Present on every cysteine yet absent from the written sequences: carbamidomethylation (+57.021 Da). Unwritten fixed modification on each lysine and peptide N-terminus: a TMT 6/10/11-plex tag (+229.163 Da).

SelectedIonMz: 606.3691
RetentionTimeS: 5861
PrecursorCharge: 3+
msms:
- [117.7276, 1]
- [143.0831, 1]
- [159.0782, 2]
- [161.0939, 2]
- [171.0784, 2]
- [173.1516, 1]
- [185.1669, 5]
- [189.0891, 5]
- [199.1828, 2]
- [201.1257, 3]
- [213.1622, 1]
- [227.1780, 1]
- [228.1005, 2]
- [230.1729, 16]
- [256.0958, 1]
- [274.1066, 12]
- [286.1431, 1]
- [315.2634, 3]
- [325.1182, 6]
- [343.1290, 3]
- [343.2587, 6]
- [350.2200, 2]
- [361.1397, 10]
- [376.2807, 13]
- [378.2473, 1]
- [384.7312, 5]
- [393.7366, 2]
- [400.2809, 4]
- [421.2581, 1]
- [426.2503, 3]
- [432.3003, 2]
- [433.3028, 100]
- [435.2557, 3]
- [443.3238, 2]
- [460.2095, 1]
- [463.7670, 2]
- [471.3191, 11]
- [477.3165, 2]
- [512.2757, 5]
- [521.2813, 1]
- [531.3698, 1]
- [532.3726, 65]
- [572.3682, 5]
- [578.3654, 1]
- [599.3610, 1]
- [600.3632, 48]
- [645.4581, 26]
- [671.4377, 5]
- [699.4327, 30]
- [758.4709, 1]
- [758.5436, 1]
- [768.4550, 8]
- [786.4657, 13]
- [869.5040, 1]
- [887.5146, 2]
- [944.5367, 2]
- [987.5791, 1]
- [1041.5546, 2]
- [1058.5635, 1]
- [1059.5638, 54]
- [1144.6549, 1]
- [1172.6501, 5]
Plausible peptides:
1. IGAEVSTGDILVGK, firm, 99%
Error: +7.9 ppm
Backbone bonds with an ion: 13 of 13
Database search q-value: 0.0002
Protein: DNA-directed RNA polymerase subunit beta (rpoB, B8G1V8)
Protein's organism: Desulfitobacterium hafniense
Order not shown by the fragments: none
Annotated peaks: 159.0782 = internal TG | 161.0939 = internal ST-CO | 171.0784 = internal ST-H2O | 185.1669 = internal LV-CO | 189.0891 = internal ST | 199.1828 = internal IL-CO | 213.1622 = internal LV | 227.1780 = internal IL | 230.1729 = whole tag | 256.0958 = internal TGD-H2O | 274.1066 = internal TGD | 286.1431 = internal GDI | 315.2634 = a1 | 343.2587 = b1 | 361.1397 = internal STGD | 376.2807 = y1 | 400.2809 = b2 | 433.3028 = y2 | 443.3238 = a3 | 471.3191 = b3 | 532.3726 = y3 | 572.3682 = a4 | 600.3632 = b4 | 645.4581 = y4 | 671.4377 = a5 | 699.4327 = b5 | 758.4709 = a6 | 758.5436 = y5 | 768.4550 = b6-H2O | 786.4657 = b6 | 869.5040 = b7-H2O | 887.5146 = b7 | 944.5367 = b8 | 1041.5546 = b9-H2O | 1059.5638 = b9 | 1144.6549 = a10 | 1172.6501 = b10

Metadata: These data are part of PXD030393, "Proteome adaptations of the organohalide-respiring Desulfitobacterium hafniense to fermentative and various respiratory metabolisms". Sample organism: Desulfitobacterium hafniense DCB-2. Proteolytic enzyme: trypsin. Fragment spectra were generated by HCD and measured on Orbitrap Fusion Lumos.